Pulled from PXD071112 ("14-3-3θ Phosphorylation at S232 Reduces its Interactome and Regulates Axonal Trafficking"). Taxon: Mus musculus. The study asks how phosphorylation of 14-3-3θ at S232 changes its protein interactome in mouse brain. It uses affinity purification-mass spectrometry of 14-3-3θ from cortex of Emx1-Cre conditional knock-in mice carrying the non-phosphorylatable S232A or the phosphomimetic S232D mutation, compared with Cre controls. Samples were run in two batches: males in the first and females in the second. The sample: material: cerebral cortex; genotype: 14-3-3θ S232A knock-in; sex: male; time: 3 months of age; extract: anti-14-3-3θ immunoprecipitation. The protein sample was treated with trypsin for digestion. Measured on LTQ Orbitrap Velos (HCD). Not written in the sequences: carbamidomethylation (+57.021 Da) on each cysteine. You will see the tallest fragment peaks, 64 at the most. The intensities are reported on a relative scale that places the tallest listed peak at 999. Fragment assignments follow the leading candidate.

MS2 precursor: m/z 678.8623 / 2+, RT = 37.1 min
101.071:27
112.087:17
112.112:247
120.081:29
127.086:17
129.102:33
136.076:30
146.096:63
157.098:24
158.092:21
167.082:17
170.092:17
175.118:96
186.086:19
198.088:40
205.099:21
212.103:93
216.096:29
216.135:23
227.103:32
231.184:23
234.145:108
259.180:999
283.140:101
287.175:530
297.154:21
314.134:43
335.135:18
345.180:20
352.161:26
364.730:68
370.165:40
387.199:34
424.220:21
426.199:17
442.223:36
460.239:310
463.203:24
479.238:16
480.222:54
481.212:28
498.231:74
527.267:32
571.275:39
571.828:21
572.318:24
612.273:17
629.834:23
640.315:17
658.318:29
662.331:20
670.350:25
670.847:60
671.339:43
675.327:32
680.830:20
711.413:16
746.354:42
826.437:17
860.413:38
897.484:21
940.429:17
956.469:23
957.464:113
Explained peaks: 101.07 (imm. Q) | 120.08 (imm. F) | 129.10 (y(1)-H2O) | 146.10 (a(1)) | 158.09 (internal NA-CO) | 186.09 (internal NA) | 198.09 (internal SQ-H2O) | 212.10 (internal PN) | 216.10 (internal SQ) | 216.14 (y(2)-H2O) | 227.10 (internal PE) | 234.15 (y(2)) | 259.18 (a(2)) | 283.14 (internal PNA) | 287.18 (b(2)) | 314.13 (internal PES) | 345.18 (y(3)-H2O) | 442.22 (y(4)-H2O) | 460.24 (y(4)) | 479.24 (y(9)++) | 498.23 (internal PNASQ) | 527.27 (y(10)-NH3++) | 571.28 (y(5)-NH3) | 670.35 (p-NH3++) | 675.33 (y(6)) | 860.41 (y(8)) | 897.48 (b(8)) | 940.43 (y(9)-NH3) | 957.46 (y(9))
Top hit: (+26)-FLIPNASQPESK
Conf.: very likely, 85%
Mods: an acetaldehyde adduct on the N-terminus | Calculated mass: 1355.7085 Da | Error: +1.1 ppm | Explained intensity: 71% | Bond coverage: 6 of 11 | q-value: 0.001 | Protein: 14-3-3 protein zeta/delta (Ywhaz, P63101) | Location: 104-115 | Precursor neutral mass: 1355.710 Da | Residues whose order the peaks leave open: F1-L2, N5-A6, S7-Q8, P9-E10, S11-K12